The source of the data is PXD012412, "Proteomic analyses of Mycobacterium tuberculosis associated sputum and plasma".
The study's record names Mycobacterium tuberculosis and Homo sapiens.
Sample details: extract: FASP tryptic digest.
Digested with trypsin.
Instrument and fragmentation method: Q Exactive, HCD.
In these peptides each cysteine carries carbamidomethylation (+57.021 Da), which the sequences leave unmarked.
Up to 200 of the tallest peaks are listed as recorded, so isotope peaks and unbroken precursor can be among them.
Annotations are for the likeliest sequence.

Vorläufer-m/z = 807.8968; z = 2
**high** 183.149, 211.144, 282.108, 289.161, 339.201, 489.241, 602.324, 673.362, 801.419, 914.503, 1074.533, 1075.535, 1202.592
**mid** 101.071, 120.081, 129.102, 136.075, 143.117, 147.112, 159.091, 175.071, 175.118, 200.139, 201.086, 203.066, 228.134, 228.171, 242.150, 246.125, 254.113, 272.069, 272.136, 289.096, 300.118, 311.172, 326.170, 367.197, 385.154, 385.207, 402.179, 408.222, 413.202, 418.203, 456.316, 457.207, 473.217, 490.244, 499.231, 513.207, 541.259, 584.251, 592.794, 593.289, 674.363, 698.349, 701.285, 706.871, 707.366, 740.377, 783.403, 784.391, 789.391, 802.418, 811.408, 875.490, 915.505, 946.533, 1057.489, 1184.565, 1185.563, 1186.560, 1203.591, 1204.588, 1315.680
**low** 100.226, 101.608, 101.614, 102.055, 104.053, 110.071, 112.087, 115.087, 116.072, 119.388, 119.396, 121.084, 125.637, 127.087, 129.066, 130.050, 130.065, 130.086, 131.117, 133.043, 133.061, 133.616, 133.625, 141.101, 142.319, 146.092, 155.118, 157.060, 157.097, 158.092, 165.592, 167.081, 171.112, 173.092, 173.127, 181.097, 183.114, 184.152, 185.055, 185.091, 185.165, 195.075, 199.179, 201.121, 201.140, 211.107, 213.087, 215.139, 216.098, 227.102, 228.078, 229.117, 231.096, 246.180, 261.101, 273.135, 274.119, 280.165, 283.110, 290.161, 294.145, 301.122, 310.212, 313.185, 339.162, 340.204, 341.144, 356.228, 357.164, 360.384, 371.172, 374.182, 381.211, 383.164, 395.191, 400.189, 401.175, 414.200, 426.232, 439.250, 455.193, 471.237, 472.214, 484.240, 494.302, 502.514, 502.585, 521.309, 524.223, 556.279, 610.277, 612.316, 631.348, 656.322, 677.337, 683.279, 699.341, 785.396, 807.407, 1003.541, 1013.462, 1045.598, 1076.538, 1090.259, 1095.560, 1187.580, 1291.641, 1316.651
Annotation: 101.071 imm Q | 102.055 imm E | 112.087 imm R-NH3 | 133.043 imm C(cam) | 157.097 internal SP-CO | 158.092 y1-NH3 | 167.081 internal SP-H2O | 173.092 internal AE-CO | 175.071 a2 | 175.118 y1 | 183.149 internal PI-CO | 184.152 internal PI-CO 13C | 185.055 b2-H2O | 185.091 internal SP | 201.086 internal AE | 203.066 b2 | 211.144 internal PI | 242.150 internal IQ | 246.125 internal CI-CO | 261.101 internal QC-CO | 272.136 y2-NH3 | 274.119 internal CI | 282.108 b3-H2O | 283.110 b3-H2O 13C | 289.096 internal QC | 289.161 y2 | 300.118 b3 | 301.122 b3 13C | 313.185 internal IQA | 339.201 internal PIQ | 340.204 internal PIQ 13C | 385.207 a4 | 395.191 b4-H2O | 400.189 y3-H2O | 401.175 y3-NH3 | 402.179 internal IQC | 413.202 b4 | 418.203 y3 | 426.232 internal SPIQ | 472.214 y4-NH3 | 473.217 internal CIQA | 489.241 y4 | 490.244 y4 13C | 499.231 internal PIQC | 541.259 b5 | 592.794 y10-H2O(2+) | 602.324 y5 | 612.316 internal PIQCI | 673.362 y6 | 674.363 y6 13C | 683.279 b6-H2O | 698.349 y12-NH3(2+) | 701.285 b6 | 706.871 y12(2+) | 707.366 y12(2+) 13C | 740.377 internal PIQCIQ | 783.403 y7-H2O | 784.391 y7-NH3 | 785.396 y7-NH3 13C | 801.419 y7 | 802.418 y7 13C | 914.503 y8 | 915.505 y8 13C | 1013.462 b9 | 1074.533 y9 | 1075.535 y9 13C | 1076.538 y9 13C2 | 1185.563 y10-NH3 | 1186.560 y10-NH3 13C | 1202.592 y10 | 1203.591 y10 13C | 1204.588 y10 13C2 | 1315.680 y11
Possible peptides: {"DSPIQCIQAIAENR": "99%"}
Mods: only the fixed ones | Chemical formula: C66H111N21O24S | Error: -2.5 ppm | Share of listed intensity explained: 75% | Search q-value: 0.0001 | From protein: Lactotransferrin (LTF, P02788) | Residues: 59-72 | Taxon: Homo sapiens | Precursor neutral mass: 1613.779 Da | Order not shown by the fragments: D1-S2